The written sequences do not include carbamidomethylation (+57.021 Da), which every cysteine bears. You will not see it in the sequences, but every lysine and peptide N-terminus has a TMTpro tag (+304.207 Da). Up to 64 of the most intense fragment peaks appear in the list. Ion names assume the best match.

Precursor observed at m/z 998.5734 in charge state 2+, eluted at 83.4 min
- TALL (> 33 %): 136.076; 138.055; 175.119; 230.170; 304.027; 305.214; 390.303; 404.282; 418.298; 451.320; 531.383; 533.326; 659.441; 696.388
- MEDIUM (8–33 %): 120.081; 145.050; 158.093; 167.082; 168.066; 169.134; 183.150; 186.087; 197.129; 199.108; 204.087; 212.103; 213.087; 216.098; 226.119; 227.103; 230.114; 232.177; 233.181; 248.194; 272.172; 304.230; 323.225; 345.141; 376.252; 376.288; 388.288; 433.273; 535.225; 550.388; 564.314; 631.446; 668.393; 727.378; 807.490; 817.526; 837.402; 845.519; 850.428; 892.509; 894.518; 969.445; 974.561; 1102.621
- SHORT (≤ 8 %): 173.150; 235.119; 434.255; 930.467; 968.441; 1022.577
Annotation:
- 451.320: y1
- 550.388: y2
- 807.490: y4
- 894.518: y5
- 1022.577: y6
- 418.298: b1
- 531.383: b2
- 659.441: b3
- 845.519: b4
- 974.561: b5
- 1102.621: b6
- 390.303: a1
- 631.446: a3
- 817.526: a4
- 345.141: int(EQS)
- 305.214: whole tag
Possible identities:
1. LLQWEQSEQVK (confidence 0.99)
Calculated monoisotopic mass: 1995.1286 Da; Precursor mass error: +1.8 ppm; Bonds covered: 9 of 10; Source protein: Apolipoprotein B-100 (Apob, Q7TMA5); Residues: 568-578; Precursor neutral mass: 1995.132 Da; Order not shown by the fragments: E8-Q9
Apparently also in the isolation window: VEYPVMYSTDPENGHMFNCIQR, 3+, precursor 997.80. Ions: y1 175.119, b2 533.326, b3 696.388, y6 837.402, b5 892.509, y7 968.441

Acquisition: The sample under study is from Rattus norvegicus. Digestion: trypsin. These are HCD spectra acquired on Q Exactive HF.